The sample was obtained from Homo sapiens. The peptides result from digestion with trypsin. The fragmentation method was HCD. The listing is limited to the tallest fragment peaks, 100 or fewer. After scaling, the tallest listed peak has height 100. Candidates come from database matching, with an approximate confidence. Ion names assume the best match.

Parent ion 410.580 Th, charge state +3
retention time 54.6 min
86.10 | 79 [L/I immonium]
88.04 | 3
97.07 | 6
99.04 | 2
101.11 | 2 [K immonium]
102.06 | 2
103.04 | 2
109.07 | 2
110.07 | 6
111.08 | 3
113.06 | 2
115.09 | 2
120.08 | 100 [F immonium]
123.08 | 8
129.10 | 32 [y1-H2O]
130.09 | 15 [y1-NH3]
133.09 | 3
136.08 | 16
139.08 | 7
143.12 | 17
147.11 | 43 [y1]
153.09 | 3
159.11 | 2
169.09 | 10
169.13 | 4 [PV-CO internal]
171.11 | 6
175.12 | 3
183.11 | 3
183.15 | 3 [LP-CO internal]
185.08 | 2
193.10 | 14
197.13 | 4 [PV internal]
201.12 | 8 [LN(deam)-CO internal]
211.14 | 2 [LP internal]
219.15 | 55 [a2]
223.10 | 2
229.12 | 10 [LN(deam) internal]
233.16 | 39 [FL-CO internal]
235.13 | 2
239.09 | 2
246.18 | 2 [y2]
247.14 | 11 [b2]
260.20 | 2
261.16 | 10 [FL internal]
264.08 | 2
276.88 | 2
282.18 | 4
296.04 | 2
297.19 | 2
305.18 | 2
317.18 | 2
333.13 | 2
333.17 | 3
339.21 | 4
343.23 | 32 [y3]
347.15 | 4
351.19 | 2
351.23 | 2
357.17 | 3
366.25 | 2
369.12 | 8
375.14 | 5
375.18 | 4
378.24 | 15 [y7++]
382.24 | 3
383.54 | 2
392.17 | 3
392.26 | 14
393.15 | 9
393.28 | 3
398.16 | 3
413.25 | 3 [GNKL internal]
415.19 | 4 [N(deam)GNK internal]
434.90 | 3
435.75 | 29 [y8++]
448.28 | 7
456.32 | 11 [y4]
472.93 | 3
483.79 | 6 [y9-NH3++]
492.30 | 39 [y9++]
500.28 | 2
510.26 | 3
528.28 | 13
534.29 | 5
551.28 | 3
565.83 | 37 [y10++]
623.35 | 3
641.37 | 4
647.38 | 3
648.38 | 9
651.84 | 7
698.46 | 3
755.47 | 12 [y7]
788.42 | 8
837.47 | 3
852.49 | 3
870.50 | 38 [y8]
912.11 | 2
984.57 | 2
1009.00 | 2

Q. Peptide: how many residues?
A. Number of residues: 11.

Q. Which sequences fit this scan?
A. VFLN(deam)GNKLPVK
Conf.: very high

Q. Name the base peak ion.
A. m/z: 120.08 | Ion: F immonium | Description: the immonium ion of phenylalanine

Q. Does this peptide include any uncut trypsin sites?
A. It contains 1, located after K7.